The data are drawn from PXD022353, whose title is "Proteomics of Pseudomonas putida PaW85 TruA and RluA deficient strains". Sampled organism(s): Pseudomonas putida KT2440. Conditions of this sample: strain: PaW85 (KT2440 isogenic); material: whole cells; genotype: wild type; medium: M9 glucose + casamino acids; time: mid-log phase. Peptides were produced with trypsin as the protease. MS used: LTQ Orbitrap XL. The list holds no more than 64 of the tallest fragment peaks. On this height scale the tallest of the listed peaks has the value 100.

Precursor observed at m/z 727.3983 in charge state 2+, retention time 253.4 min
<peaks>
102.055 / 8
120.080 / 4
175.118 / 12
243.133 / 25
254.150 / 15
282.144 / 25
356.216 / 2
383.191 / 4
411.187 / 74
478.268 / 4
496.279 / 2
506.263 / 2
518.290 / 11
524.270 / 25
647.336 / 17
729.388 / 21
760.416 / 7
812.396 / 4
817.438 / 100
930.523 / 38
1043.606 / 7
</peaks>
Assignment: [Gln->pyro-Glu]-QGLELLGLETLER
Est. probability: 99%
Alternative assignments: none close
Chemical formula: C64H108N16O22 | Intensity explained: 91% | Bonds covered: 8 of 12 | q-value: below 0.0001 | Protein match: Arginine--tRNA ligase (argS, Q88CU1) | Residues: 565-577 | Species: Pseudomonas putida | Observed mass: 1452.782 Da
Labelled peaks: 175.118 (y1); 518.290 (y4); 647.336 (y5); 760.416 (y6); 817.438 (y7); 930.523 (y8); 1043.606 (y9); 282.144 (b3); 411.187 (b4); 524.270 (b5); 506.263 (b5-H2O); 254.150 (a3); 383.191 (a4); 243.133 (internal LE); 356.216 (internal LEL); 102.055 (immonium E)